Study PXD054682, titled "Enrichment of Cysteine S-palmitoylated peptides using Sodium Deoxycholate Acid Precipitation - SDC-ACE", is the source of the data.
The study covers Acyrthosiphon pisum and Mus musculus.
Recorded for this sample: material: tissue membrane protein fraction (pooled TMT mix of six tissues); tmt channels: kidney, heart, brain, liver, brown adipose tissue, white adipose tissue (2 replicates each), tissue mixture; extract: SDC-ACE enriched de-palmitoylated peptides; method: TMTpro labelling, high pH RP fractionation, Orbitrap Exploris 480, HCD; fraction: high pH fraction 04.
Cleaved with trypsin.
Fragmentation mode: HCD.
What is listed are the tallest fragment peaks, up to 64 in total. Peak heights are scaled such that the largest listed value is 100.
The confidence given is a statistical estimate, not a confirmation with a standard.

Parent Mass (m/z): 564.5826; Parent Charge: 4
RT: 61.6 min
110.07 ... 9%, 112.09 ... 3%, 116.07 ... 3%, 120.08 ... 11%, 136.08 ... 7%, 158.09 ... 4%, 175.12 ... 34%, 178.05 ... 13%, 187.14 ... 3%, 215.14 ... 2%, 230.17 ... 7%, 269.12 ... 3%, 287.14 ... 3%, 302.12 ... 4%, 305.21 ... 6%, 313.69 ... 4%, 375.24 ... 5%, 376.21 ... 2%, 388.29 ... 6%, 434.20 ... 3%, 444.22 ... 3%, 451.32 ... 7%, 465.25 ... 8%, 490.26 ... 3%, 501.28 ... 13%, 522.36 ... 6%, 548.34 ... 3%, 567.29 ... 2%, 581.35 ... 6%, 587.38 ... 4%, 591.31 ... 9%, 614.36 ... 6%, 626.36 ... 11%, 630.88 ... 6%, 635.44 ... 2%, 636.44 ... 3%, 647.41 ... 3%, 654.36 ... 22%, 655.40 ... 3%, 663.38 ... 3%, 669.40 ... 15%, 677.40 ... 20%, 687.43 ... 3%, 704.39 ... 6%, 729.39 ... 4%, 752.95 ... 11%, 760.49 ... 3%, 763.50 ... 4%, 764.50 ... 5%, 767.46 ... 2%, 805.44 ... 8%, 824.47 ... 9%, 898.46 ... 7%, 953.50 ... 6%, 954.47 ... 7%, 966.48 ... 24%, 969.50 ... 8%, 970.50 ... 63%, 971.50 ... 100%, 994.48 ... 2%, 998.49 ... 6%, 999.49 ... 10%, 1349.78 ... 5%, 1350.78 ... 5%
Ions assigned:
y1 175.12
y3 375.24
y4 490.26
y5 591.31
y6 704.39
y7 805.44
y11++ 752.95
b4 444.22
b6 654.36
b7++ 376.21
b10++ 669.40
y1-NH3 158.09
b12-H2O++ 767.46
a6 626.36
internal PGK[TMTpro] 587.38
immonium R-NH3 112.09
cleaved tag 305.21
Peptide matches: {"ASERPLPPGK[TMTpro]ITLTDVTR": "99%"}
Share of listed intensity explained: 25%; Backbone bonds with an ion: 10 of 17; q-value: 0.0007; Taxon: Mus musculus; Neutral mass: 2254.301 Da; Order not fixed by the main ion series: A1-R4, P5-L6, P8-K10, V16-T17